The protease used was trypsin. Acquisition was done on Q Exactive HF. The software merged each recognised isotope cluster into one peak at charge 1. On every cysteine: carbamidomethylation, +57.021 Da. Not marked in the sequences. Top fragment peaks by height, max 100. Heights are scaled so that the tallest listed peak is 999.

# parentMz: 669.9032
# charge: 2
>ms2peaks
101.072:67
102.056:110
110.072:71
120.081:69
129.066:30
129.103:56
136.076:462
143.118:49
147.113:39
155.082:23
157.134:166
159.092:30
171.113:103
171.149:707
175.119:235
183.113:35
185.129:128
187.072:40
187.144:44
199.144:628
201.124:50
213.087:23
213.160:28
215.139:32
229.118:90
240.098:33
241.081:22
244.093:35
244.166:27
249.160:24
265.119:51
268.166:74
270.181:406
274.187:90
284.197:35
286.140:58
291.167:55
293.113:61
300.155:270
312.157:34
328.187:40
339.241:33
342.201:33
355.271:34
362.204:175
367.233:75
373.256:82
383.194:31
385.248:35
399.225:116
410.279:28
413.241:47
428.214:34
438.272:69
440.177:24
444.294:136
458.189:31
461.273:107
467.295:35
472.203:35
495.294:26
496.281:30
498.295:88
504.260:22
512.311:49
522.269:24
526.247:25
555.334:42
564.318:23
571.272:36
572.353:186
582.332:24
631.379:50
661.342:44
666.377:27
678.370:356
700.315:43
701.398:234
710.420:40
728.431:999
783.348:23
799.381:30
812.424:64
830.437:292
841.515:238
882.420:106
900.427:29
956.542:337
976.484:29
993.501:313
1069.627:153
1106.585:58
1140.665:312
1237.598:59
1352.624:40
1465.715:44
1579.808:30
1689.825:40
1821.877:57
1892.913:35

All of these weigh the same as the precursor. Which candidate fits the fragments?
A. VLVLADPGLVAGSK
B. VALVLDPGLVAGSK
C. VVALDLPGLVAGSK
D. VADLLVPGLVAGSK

C. Match counts for b and y ions: 7 for A, 9 for B, 13 for C and 10 for D.

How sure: 99%
Explained peaks: 728.431 [y8], 171.149 [a2], 199.144 [b2], 270.181 [b3], 956.542 [y10], 1140.665 [y12], 300.155 [int(ALD)], 841.515 [y9], 362.204 [y4], 157.134 [int(AL-CO)], 1069.627 [y11], 185.129 [int(AL)], 399.225 [int(VALD)], 461.273 [y5], 171.113 [int(VA)], 229.118 [int(LD)], 498.295 [b5], 367.233 [int(PGLV)], 268.166 [int(LPG)], 438.272 [int(PGLVA)], 101.072 [int(AG-CO)], 129.103 [y1-H2O], 291.167 [y3], 631.379 [y7], 201.124 [int(LD-CO)], 143.118 [int(VA-CO)], 413.241 [int(ALDL)], 710.420 [y8-H2O], 147.113 [y1], 284.197 [int(VAL)], 342.201 [int(LDL)], 383.194 [int(DLPG)], 129.066 [int(AG)], 213.160 [int(LV)], 495.294 [int(PGLVAG)], 155.082 [int(PG)]